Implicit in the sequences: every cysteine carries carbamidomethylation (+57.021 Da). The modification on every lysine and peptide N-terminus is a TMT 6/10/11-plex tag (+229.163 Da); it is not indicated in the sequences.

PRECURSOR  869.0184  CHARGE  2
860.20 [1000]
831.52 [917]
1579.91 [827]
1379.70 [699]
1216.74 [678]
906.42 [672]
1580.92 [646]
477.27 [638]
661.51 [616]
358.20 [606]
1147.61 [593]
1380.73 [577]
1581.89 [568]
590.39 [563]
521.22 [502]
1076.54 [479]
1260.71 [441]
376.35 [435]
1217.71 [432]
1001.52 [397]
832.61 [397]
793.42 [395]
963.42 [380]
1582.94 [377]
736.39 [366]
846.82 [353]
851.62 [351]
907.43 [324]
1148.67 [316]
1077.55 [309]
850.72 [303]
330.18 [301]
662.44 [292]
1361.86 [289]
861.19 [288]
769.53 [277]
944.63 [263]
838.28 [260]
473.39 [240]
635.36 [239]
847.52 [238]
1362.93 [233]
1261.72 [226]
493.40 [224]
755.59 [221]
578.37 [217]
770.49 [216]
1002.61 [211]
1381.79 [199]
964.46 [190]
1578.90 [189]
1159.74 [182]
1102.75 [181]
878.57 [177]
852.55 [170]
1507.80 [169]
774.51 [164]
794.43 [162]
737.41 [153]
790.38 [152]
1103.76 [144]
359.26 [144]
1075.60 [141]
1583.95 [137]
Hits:
1. QYGGTGLGLALTK	confident
Modifications: only the fixed ones | Elemental formula: C73[13C]8H135N17[15N]2O22 | Calculated monoisotopic mass: 1736.0238 Da | Precursor mass error: -0.9 ppm | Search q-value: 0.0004 | Source protein: Circadian input-output histidine kinase CikA (cikA, Q9KHI5) | Protein positions: 569-581 | Order not shown by the fragments: none
Fragment matches: 860.20 parent-H2O²⁺, 831.52 y6, 1379.70 y12, 1216.74 y11, 906.42 b7, 477.27 y2, 661.51 y4, 358.20 b1, 1147.61 b10, 1380.73 y12 M+1, 590.39 y3, 521.22 b2, 1076.54 b9, 1260.71 b11, 376.35 y1, 1217.71 y11 M+1, 1001.52 y8, 832.61 y6 M+1, 793.42 b6, 963.42 b8, 736.39 b5, 907.43 b7 M+1, 1148.67 b10 M+1, 1077.55 b9 M+1, 330.18 a1, 662.44 y4 M+1, 1361.86 b12 or y12-H2O, 944.63 y7, 635.36 b4, 1261.72 b11 M+1, 493.40 a2, 578.37 b3, 1002.61 y8 M+1, 964.46 b8 M+1, 1159.74 y10, 1102.75 y9, 774.51 y5, 794.43 b6 M+1, 737.41 b5 M+1, 1103.76 y9 M+1

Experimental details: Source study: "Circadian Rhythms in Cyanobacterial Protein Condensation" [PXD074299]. Biological source: Synechococcus elongatus PCC 7942 = FACHB-805. Digest: trypsin. These are CID spectra acquired on Orbitrap Fusion Lumos. MS2 resolution: low (0.5 m/z tolerance).